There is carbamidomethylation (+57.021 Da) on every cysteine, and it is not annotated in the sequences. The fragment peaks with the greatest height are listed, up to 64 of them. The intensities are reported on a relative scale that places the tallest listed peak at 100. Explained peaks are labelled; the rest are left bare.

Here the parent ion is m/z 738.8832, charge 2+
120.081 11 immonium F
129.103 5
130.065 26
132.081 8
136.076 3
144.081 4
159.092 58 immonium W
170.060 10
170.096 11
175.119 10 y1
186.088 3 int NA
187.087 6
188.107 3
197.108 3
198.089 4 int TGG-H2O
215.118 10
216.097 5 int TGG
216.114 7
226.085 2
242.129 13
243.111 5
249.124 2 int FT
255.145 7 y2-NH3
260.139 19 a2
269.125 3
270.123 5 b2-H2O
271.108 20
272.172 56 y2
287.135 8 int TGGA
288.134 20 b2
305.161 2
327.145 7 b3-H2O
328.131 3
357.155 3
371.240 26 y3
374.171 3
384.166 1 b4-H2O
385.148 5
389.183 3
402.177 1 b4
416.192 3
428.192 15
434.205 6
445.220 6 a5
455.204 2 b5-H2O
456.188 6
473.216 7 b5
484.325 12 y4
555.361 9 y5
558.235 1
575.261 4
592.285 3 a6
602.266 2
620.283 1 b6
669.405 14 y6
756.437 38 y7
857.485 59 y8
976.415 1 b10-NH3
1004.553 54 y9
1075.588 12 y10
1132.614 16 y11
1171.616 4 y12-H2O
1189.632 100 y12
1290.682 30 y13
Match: WTGGAFTSNAIVPR
Probability: 0.99
PTMs: none
Molecular formula: C67H101N19O19
Calculated mass: 1475.7521 Da
Error: -0.2 ppm
Share of listed intensity explained: 76%
Bonds covered: 13 of 13
Precursor neutral mass: 1475.752 Da
Stretches of unproven order: none

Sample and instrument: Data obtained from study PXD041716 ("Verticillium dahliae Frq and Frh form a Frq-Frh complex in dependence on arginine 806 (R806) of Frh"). Sample organism: Verticillium dahliae JR2. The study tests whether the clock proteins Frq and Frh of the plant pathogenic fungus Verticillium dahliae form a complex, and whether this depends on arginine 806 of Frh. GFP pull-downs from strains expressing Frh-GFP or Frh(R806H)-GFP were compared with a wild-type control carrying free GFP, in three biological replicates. The peptides result from digestion with trypsin. Spectra were acquired on Q Exactive HF. These are deconvoluted peaks, so an ion of higher charge, the precursor included, can appear at its 1+ m/z.